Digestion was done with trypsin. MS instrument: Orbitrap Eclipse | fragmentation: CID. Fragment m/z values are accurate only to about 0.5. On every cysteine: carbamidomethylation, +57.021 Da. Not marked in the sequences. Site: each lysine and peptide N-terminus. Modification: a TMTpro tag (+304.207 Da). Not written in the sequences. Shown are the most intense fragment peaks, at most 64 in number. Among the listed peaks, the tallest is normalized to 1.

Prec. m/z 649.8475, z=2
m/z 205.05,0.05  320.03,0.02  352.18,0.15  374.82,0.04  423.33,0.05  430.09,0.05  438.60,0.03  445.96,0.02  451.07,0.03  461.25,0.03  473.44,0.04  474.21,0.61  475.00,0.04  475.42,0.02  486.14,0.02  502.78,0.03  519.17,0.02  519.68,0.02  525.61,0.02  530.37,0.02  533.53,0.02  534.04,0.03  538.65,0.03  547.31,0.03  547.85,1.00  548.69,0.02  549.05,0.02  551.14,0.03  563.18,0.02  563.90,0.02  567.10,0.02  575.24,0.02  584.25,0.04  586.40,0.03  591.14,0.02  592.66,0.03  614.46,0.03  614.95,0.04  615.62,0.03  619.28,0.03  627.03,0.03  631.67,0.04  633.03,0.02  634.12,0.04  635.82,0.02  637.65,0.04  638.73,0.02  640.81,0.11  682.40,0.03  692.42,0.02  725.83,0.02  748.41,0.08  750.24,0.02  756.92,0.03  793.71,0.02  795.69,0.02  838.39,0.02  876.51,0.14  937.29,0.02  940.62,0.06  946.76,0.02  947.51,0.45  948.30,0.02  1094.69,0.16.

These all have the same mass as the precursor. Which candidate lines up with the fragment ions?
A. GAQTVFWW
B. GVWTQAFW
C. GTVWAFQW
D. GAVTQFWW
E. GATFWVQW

Pick B, GVWTQAFW.

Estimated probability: 99%
What each peak is: 205.05 [y1], 352.18 [y2], 423.33 [y3], 461.25 [b2], 640.81 [parent-18^2], 748.41 [b4], 838.39 [y6], 876.51 [b5], 947.51 [b6], 1094.69 [b7]